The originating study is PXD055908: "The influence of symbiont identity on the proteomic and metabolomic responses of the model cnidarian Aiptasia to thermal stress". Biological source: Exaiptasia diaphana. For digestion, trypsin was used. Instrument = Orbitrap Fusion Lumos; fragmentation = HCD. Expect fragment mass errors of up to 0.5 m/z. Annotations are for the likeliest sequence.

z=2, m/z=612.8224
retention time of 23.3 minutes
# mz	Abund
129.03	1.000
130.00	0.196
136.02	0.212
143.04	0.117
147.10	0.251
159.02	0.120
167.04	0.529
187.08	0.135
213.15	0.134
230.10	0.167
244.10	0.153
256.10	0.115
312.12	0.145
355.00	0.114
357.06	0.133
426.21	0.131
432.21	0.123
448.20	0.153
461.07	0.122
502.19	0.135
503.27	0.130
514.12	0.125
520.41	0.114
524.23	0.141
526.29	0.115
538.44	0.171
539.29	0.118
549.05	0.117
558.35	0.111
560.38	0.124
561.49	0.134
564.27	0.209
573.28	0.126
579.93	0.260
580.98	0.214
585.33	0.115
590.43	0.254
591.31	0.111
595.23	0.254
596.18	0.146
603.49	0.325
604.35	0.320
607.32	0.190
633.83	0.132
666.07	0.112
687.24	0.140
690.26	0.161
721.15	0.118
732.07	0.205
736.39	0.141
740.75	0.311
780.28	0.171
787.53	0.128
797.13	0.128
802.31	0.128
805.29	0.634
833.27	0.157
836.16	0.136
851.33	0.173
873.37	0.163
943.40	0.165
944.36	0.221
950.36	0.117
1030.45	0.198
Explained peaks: 129.03 y1-H2O | 147.10 y1 | 167.04 a1 | 524.23 b4 | 573.28 y5 | 603.49 p-H2O++ | 780.28 b6 | 833.27 b7-H2O | 851.33 b7 | 943.40 y8 | 1030.45 y9
Candidate sequences:
1. H[+57.0215]SEIQQANLK - about even
2. [+57.0215]-HSEIQQANLK - less likely
The site of the modification is ambiguous.
Observed mass: 1223.630 Da